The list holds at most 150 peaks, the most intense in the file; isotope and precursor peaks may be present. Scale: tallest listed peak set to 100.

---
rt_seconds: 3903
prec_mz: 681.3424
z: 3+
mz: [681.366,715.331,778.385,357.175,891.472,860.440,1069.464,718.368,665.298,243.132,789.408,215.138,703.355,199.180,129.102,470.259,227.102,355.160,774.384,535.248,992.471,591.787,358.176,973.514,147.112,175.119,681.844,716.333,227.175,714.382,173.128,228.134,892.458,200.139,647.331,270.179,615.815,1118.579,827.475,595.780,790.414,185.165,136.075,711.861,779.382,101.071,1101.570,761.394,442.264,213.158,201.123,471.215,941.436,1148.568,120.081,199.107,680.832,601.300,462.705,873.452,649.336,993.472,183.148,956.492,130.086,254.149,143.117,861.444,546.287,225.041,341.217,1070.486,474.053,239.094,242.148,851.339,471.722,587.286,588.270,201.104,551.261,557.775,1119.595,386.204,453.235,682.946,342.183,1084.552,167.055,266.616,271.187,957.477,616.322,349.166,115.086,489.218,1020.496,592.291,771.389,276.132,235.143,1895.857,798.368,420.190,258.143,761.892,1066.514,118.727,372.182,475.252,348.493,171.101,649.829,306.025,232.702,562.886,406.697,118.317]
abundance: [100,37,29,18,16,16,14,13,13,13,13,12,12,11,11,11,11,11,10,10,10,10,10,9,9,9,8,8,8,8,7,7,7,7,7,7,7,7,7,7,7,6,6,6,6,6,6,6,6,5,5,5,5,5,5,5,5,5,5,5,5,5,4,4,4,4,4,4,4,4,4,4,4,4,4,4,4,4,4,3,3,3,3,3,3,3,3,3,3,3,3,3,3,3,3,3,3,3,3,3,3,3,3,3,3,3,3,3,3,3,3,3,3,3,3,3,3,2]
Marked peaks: imm. Q 101.07 | y1-H2O 129.10 | y1-NH3 130.09 | y1 147.11 | y2-H2O 258.14 | b6-H2O++ 349.17 | int(PEQ) 355.16 | int(ATAQ) 372.18 | y8-H2O++ 386.20 | b7++ 406.70 | b8-NH3++ 462.71 | b8++ 471.22 | y4 475.25 | b9++ 535.25 | y5 546.29 | b10++ 591.79 | b10++ 13C 592.29 | b5 601.30 | y12++ 615.82 | y12++ 13C 616.32 | y6 647.33 | b6 715.33 | b6 13C 716.33 | y7 718.37 | y8-H2O 771.39 | y8 789.41 | y8 13C 790.41 | y9 860.44 | y9 13C 861.44 | b8 941.44 | y10-NH3 956.49 | y10 973.51 | b9 1069.46 | y11-NH3 1084.55 | y11 1101.57
Shortlist:
1) DRVETNPEQLAAATAQAEK (99%)
Modifications: none
Theoretical neutral mass: 2041.0076 Da
Intensity explained: 31%
Bond coverage: 12 of 18
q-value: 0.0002
Protein match: MPN domain-containing protein (Mp_6g07290, A0AAF6BPG6)

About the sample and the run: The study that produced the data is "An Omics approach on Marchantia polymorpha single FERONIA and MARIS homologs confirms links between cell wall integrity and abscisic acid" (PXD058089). Species: Marchantia polymorpha. Proteolysis: trypsin. Peptides were fragmented with HCD and the spectra were recorded on Q Exactive Plus.